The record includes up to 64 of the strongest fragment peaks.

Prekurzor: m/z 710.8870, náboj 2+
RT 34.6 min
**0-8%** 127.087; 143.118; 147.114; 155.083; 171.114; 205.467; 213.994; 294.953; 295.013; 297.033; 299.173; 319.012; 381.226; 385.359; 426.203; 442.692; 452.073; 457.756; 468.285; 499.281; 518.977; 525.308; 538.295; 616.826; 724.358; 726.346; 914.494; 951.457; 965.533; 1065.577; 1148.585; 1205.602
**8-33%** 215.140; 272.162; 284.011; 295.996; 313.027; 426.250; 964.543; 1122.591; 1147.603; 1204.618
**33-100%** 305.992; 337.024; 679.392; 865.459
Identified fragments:
143.118 a2
171.114 b2
299.173 b3
426.250 y4
525.308 y5
538.295 b6-H2O
616.826 y13-H2O^2
679.392 y7
724.358 b8-H2O
865.459 y9
964.543 y10
1065.577 y11
1122.591 y12
Peptide candidates:
* GLQGTVGEPGVPGPR: very high
Modifications: none; Elemental formula: C61H101N19O20; Matched intensity: 39%; Backbone bonds with an ion: 8 of 14; Taxon: Homo sapiens; Measured neutral mass: 1419.759 Da

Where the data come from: Source species: Homo sapiens. Acquired with HCD fragmentation.